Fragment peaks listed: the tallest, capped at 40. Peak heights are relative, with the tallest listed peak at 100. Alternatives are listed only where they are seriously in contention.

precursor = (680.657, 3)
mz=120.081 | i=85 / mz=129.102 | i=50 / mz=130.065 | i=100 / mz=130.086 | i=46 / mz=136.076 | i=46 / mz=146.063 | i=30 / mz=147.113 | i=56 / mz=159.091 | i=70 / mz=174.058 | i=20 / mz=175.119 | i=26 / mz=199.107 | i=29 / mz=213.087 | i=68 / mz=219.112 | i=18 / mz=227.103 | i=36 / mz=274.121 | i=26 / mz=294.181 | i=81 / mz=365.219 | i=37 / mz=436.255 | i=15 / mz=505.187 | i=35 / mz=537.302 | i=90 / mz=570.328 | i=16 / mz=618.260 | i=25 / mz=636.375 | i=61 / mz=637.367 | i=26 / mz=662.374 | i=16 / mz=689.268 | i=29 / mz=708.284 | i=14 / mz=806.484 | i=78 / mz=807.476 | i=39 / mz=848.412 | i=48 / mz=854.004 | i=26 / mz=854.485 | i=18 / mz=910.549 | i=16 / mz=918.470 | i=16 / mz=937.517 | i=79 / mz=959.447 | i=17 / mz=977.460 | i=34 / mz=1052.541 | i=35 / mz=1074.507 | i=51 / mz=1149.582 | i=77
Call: LC(+57.02)SEQWSPDMGLVTAAFK, probability 0.99
Chemical formula: C90H138N22O28S2; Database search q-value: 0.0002; Protein match: long-chain-fatty-acid--CoA ligase (409515, A0A7M7GPZ1); Neutral mass: 2038.949 Da
Annotation:
imm. F: 120.081
y(1)-H2O: 129.102
y(1)-NH3: 130.086
y(1): 147.113
imm. W: 159.091
PD internal: 213.087
AF internal: 219.112
b(2): 274.121
y(2): 294.181
y(3): 365.219
y(4): 436.255
y(5): 537.302
b(5): 618.260
y(6): 636.375
y(8): 806.484
y(9): 937.517
y(10): 1052.541
y(11): 1149.582

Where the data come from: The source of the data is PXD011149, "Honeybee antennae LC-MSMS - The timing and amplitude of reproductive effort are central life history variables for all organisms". The sample under study is from Apis mellifera. Enzyme used for proteolysis: trypsin. Run on Q Exactive.